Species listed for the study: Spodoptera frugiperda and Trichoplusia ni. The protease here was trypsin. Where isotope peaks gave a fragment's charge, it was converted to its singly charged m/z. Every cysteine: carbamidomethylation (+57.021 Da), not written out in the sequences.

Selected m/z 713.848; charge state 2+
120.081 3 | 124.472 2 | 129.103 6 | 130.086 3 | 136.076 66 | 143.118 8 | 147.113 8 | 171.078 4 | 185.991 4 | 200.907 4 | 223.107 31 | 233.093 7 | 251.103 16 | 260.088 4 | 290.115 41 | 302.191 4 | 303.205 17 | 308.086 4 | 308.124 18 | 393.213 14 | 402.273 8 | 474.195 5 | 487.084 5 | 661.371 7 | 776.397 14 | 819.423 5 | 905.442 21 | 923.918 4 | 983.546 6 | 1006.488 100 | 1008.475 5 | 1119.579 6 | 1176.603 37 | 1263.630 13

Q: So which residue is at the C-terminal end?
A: Lysine, i.e. K.

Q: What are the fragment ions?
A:
147.11 y1 +K
303.21 y3 +GV
402.27 y4 +V
661.37 y6 +QM
776.40 y7 +D
905.44 y8 +E
1006.49 y9 +T
1119.58 y10 +I
1176.60 y11 +G
1263.63 y12 +S
251.10 b2 +YS
308.12 b3 +G
129.10 y1-H2O
130.09 y1-NH3
233.09 b2-H2O
290.12 b3-H2O
223.11 a2
136.08 imm(Y)

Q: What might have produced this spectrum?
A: YSGITEDQMVGVK
Probability: 0.99